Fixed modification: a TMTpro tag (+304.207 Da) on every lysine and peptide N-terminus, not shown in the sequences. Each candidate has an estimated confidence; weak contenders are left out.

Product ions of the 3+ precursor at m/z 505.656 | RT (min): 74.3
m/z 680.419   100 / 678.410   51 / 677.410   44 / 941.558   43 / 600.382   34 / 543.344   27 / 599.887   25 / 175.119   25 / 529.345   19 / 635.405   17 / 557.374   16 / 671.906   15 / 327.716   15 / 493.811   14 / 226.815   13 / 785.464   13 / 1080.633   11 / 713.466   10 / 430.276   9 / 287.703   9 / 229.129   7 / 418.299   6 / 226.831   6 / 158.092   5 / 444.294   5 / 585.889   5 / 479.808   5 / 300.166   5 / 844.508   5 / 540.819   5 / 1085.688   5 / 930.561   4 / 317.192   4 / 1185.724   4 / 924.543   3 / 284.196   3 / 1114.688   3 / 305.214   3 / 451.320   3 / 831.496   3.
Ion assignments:
y1: 175.119
y3: 317.192
y4: 430.276
y5: 529.345
y6: 600.382
y7: 713.466
y8: 844.508
y9: 941.558
b1: 418.299
b2++: 287.703
b6++: 493.811
b7: 1085.688
b7++: 543.344
b8++: 599.887
b9++: 635.405
y1-NH3: 158.092
y2-NH3: 229.129
y3-NH3: 300.166
y10-NH3: 1080.633
y10-NH3++: 540.819
b2-NH3: 557.374
b3-NH3++: 327.716
b4-NH3: 785.464
int IAV: 284.196
tag ion: 305.214
Putative peptide: IRPMIAVLAAR (very high, 99%)
Molecular formula: C62[13C]7H124N18[15N]2O15S
Theoretical neutral mass: 1513.9451 Da
Explained intensity: 56%

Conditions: Digestion enzyme: trypsin. Acquired on Orbitrap Fusion Lumos.